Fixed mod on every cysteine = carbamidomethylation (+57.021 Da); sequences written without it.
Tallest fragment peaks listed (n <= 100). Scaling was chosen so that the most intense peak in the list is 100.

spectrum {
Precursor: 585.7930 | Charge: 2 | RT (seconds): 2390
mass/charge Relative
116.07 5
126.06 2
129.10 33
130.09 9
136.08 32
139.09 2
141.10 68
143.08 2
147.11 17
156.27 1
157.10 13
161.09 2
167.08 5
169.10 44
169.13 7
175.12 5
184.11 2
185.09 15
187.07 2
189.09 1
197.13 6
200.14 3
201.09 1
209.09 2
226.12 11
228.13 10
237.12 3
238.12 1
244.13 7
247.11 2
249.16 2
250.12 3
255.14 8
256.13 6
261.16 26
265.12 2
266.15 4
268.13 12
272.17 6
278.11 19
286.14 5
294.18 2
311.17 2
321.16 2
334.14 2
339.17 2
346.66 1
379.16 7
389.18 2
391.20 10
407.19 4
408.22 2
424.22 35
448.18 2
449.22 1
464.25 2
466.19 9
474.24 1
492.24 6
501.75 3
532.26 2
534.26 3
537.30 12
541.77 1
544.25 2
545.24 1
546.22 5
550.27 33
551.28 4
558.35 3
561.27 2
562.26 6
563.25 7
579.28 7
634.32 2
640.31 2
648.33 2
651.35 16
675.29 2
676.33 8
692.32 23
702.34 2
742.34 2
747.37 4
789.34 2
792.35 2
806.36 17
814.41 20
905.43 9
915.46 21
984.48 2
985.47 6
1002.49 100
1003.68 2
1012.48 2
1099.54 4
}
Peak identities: 147.11 (y1 +K), 261.16 (y2 +N), 424.22 (y3 +Y), 537.30 (y4 +I), 651.35 (y5 +N), 814.41 (y6 +Y), 915.46 (y7 +T), 1002.49 (y8 +S), 501.75 (y8^2), 1099.54 (y9 +P), 550.27 (y9^2), 169.10 (b2 +AP), 256.13 (b3 +S), 747.37 (b7), 129.10 (y1-18), 130.09 (y1-17), 244.13 (y2-17), 407.19 (y3-17), 634.32 (y5-17), 449.22 (y7-18^2), 984.48 (y8-18), 985.47 (y8-17), 238.12 (b3-18), 339.17 (b4-18), 141.10 (a2), 228.13 (a3), 157.10 (int. PS-28), 161.09 (int. ST-28), 167.08 (int. PS-18), 185.09 (int. PS), 189.09 (int. ST), 237.12 (int. TY-28), 247.11 (int. TY-18), 250.12 (int. YN-28), 265.12 (int. TY), 268.13 (int. PST-18), 278.11 (int. YN), 286.14 (int. PST), 379.16 (int. TYN), 391.20 (int. YNI), 466.19 (int. STYN), 492.24 (int. TYNI), 563.25 (int. PSTYN), 676.33 (int. PSTYNI), 136.08 (immonium Y)
Peptide call: APSTYNIYNK
Conf.: 0.99
PTMs: none
Calculated monoisotopic mass: 1169.5717 Da
Matched intensity: 77%
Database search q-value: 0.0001
Source protein: Cupin type-1 domain-containing protein (LOC101267490, A0A3Q7FJD7)
Protein positions: 284-293
Protein's organism: Solanum lycopersicum
Order taken from the database: none

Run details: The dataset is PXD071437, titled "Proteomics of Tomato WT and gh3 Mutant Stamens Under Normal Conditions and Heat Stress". Sample from Solanum lycopersicum. Proteomes of tomato Micro-Tom wild type and gh3 mutant stamens are compared. Stamens from 10 mm buds were sampled under normal conditions and after 5 days of heat stress. The design tests genotype and heat effects. Recorded for this sample: strain: Micro-Tom; material: stamens from 10 mm floral buds. Enzymatic digestion was performed using trypsin. MS/MS acquired on Q Exactive.